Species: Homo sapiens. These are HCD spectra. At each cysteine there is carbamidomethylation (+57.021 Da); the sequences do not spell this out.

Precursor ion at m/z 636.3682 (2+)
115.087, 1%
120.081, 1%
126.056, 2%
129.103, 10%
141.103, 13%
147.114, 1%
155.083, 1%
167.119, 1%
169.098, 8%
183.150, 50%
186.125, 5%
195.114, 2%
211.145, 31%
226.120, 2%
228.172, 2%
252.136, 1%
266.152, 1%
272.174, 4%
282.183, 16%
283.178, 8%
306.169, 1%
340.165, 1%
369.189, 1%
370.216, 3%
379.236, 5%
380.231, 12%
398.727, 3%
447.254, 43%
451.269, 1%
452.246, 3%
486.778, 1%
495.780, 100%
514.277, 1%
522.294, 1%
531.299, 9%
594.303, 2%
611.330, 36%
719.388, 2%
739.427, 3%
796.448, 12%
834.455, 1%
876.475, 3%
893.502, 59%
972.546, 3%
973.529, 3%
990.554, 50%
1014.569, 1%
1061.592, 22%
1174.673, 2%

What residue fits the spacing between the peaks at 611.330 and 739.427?
Peak-to-peak difference 128.097; matches lysine (K), residue mass 128.095.

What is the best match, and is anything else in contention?
PIAPPGKPQNPR
Reliability: very strong

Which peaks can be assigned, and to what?
272.174 = y2 +PR; 514.277 = y4 +QN; 611.330 = y5 +P; 739.427 = y6 +K; 370.216 = y6(2+); 796.448 = y7 +G; 398.727 = y7(2+); 893.502 = y8 +P; 447.254 = y8(2+); 990.554 = y9 +P; 495.780 = y9(2+); 1061.592 = y10 +A; 531.299 = y10(2+); 1174.673 = y11 +I; 211.145 = b2 +PI; 282.183 = b3 +A; 379.236 = b4 +P; 369.189 = y3-NH3; 594.303 = y5-NH3; 876.475 = y8-NH3; 973.529 = y9-NH3; 183.150 = a2; 141.103 = int AP-CO; 155.083 = int PG; 167.119 = int PP-CO; 169.098 = int AP; 186.125 = int GK; 195.114 = int PP; 226.120 = int PQ; 252.136 = int PPG; 266.152 = int APP; 283.178 = int PGK; 340.165 = int PQN; 380.231 = int PPGK

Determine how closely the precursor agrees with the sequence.
Calculated m/z 636.3646 implies an error of +5.7 ppm.

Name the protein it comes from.
Titin (TTN, Q8WZ42), residues 30956 to 30967.